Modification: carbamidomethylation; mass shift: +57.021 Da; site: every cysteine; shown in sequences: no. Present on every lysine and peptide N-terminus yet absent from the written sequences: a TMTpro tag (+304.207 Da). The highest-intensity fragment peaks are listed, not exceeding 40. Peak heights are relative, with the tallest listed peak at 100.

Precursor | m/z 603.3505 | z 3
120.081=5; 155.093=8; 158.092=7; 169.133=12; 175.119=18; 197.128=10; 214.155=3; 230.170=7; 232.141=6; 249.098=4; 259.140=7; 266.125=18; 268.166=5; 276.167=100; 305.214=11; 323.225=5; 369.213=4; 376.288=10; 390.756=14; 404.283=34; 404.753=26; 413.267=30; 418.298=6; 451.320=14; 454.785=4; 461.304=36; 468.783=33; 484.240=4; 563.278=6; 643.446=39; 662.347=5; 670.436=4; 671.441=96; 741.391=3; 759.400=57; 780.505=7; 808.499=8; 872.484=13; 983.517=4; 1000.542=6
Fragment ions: 158.092 = y1-NH3, 169.133 = internal PV-CO, 175.119 = y1, 197.128 = internal PV, 259.140 = y2-NH3, 266.125 = internal HQ, 268.166 = internal GPL, 276.167 = y2, 305.214 = intact tag, 369.213 = internal PVAT, 376.288 = a1, 404.283 = b1, 404.753 = b5^2+, 461.304 = b2, 468.783 = b6^2+, 484.240 = internal PVATD, 563.278 = y5, 643.446 = a4, 662.347 = y6, 671.441 = b4, 741.391 = y7-H2O, 759.400 = y7, 780.505 = a5, 808.499 = b5, 872.484 = y8, 983.517 = y9-NH3, 1000.542 = y9
Candidate peptides:
1. VGPLHQLPVATDTR [near certain, 99%]
PTMs: only the fixed ones; Error: +1.1 ppm; Share of listed intensity explained: 84%; Source protein: Calcineurin-binding protein cabin-1 (Cabin1, O88480); Observed mass: 1807.030 Da; Stretches of unproven order: P3-L4, A10-D12

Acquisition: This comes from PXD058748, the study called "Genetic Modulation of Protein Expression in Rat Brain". The sample comes from Rattus norvegicus. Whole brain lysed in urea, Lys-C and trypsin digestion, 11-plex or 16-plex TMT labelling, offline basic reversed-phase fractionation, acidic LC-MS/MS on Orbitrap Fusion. Experimental condition: material: whole brain. Proteins were subjected to digestion with trypsin. Spectra were acquired by HCD fragmentation; the instrument was Orbitrap Fusion.